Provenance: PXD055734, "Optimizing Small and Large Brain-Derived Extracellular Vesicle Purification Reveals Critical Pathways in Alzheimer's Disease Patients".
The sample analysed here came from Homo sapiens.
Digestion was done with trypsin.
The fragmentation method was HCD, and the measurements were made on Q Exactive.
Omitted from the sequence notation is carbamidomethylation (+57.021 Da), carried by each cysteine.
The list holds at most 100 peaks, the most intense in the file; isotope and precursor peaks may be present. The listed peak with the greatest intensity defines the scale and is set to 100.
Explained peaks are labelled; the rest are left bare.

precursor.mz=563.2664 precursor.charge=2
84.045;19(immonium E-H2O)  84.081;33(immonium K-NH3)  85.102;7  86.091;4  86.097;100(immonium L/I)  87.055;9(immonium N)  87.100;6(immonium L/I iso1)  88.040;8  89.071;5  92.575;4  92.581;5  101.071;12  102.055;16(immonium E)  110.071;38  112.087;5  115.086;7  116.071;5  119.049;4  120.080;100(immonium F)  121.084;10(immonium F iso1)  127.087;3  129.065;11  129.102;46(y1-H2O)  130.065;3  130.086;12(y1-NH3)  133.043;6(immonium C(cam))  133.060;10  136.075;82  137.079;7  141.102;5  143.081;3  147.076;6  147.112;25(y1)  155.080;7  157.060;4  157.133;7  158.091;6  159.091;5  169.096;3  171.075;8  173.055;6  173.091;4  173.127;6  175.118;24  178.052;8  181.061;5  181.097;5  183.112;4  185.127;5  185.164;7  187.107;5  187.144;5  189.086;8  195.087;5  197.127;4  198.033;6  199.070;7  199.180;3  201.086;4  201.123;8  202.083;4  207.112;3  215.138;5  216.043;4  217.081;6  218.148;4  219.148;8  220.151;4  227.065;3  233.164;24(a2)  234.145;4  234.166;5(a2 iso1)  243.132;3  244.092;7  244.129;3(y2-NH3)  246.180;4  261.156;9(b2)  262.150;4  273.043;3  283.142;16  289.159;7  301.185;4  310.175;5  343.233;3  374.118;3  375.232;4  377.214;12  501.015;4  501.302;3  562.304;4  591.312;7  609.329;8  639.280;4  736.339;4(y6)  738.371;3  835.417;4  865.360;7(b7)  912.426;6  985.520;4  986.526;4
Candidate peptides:
1. FIEVECSNK, probability 0.75